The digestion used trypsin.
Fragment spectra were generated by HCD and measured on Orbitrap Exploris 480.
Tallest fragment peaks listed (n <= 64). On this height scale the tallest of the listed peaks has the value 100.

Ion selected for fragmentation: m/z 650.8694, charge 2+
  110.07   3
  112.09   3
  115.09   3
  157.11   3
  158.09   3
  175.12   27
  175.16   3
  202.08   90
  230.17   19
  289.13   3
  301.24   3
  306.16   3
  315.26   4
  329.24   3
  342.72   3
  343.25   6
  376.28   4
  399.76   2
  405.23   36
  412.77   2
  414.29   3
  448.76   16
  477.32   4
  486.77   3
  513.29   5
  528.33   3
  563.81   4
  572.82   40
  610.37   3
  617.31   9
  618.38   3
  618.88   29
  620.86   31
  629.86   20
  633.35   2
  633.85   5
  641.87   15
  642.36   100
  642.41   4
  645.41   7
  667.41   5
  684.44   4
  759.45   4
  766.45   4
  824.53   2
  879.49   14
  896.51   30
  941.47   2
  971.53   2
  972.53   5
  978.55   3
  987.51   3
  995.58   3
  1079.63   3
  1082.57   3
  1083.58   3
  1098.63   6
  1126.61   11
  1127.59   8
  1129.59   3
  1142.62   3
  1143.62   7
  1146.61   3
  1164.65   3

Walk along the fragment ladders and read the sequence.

The precursor, m/z 650.8694 with charge state 2+, has neutral mass 1299.724 Da.

y ladder as read from the C-terminus, with water plus a proton (19.018) as the base:
y1 175.12: +156.10 = R
y2 306.16: +131.04 = M
y3 405.23: +99.07 = V
y5 617.31: +212.08 = a gap, perhaps D + P
Last y ion to whole peptide (MH+): 683.42 = an unassigned stretch

b series, N-terminal residue first, counted from a proton (1.007):
b1 343.25: +342.24 = L/I with the terminal +229.16
b2 414.29: +71.04 = A
b3 528.33: +114.04 = N
b4 684.44: +156.11 = R
b6 896.51: +212.07 = a gap, perhaps D + P
b7 995.58: +99.07 = V
b8 1126.61: +131.03 = M
Taking water and the last b ion from MH+ leaves 156.11 = R

That gives (tmt)-LANR<gap 212.07>VMR; these steps do not settle the rest. L is written for L/I.

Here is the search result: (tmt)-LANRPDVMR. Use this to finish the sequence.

PD weighs 212.080, for the gap of 212.07.
Its calculated mass is 1299.728 Da, and the precursor gives 1299.724.

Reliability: 99%
Peaks accounted for: imm(R-NH3) 112.09, y1-H2O 157.11, y1-NH3 158.09, y1 175.12, tag ion 230.17, y2-NH3 289.13, y2 306.16, a1 315.26, b4++ 342.72, b1 343.25, y3 405.23, b2 414.29, b6++ 448.76, b3 528.33, b8++ 563.81, y5 617.31, precursor-H2O++ 641.87, precursor-NH3++ 642.36, b4-NH3 667.41, b4 684.44, b6-NH3 879.49, b6 896.51, y8-NH3 941.47, b7-NH3 978.55, b7 995.58, a8 1098.63, b8 1126.61